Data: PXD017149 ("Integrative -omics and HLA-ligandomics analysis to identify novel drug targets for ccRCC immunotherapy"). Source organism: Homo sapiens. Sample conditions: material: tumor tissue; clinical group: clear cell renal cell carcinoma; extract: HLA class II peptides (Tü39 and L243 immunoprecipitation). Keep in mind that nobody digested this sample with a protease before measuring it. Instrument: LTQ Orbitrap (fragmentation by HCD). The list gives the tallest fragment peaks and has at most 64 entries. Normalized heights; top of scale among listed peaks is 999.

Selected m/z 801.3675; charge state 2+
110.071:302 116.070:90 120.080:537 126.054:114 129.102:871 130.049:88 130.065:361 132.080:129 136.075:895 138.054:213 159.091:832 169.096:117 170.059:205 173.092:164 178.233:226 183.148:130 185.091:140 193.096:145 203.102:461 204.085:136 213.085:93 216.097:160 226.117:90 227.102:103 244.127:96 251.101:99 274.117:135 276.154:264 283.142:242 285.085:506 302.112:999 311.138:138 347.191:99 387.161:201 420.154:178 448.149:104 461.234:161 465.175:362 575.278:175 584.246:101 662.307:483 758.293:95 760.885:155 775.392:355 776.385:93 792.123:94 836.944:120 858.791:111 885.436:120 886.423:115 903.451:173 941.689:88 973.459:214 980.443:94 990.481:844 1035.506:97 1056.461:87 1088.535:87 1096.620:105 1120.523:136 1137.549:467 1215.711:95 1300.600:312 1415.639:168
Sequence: WDYFSQLSNNAKE
Probability correct: 99%
Calculated mass: 1600.7158 Da
Precursor error: +2.9 ppm
Bonds covered: 11 of 12
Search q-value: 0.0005
Source protein: Apolipoprotein A-IV (APOA4, P06727)
Residues: 32-44
Observed mass: 1600.720 Da
Fragment assignments: 120.080 is imm F | 130.049 is y1-H2O | 136.075 is imm Y | 159.091 is imm W | 216.097 is internal SQ | 274.117 is a2 | 276.154 is y2 | 283.142 is internal YF-CO | 302.112 is b2 | 311.138 is internal YF | 347.191 is y3 | 387.161 is internal SNNA | 461.234 is y4 | 465.175 is b3 | 575.278 is y5 | 662.307 is y6 | 775.392 is y7 | 885.436 is y8-H2O | 886.423 is y8-NH3 | 903.451 is y8 | 973.459 is y9-NH3 | 990.481 is y9 | 1120.523 is y10-NH3 | 1137.549 is y10 | 1415.639 is y12